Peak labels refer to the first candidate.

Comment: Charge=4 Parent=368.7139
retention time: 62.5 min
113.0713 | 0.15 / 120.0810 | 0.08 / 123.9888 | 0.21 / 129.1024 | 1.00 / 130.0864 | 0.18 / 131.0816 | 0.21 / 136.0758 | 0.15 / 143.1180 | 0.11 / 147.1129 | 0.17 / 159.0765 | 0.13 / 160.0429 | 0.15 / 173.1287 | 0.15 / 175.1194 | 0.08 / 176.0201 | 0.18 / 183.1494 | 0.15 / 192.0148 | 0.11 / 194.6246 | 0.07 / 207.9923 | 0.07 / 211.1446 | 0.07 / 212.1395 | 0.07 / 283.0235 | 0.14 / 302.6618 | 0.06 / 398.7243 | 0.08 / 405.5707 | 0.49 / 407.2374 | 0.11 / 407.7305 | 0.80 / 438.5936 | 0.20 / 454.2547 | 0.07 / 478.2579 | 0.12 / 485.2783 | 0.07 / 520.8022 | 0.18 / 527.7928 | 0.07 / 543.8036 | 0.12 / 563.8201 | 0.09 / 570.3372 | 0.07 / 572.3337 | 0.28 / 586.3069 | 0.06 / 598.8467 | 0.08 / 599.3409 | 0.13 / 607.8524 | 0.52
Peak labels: 129.10 -> y1-H2O | 130.09 -> y1-NH3 | 131.08 -> a2 | 147.11 -> y1 | 159.08 -> b2 | 405.57 -> y11^3 | 438.59 -> y12^3 | 563.82 -> y10-NH3^2 | 572.33 -> y10^2 | 598.85 -> y11-H2O^2 | 599.34 -> y11-NH3^2 | 607.85 -> y11^2
Matches:
#1 GTVATGRVERGQIK 90%
Modifications: none
Share of listed intensity explained: 48%
Backbone bonds with an ion: 4 of 13
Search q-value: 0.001
From protein: Elongation factor Tu (tuf, P64028)
Position in protein: 225-238
Precursor neutral mass: 1470.826 Da

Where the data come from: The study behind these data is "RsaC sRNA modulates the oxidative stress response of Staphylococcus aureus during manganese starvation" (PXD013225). The sample material stems from Staphylococcus aureus. Experimental condition: material: cytoplasmic proteins; method: label-free nanoLC-MS/MS. Digestion enzyme: trypsin.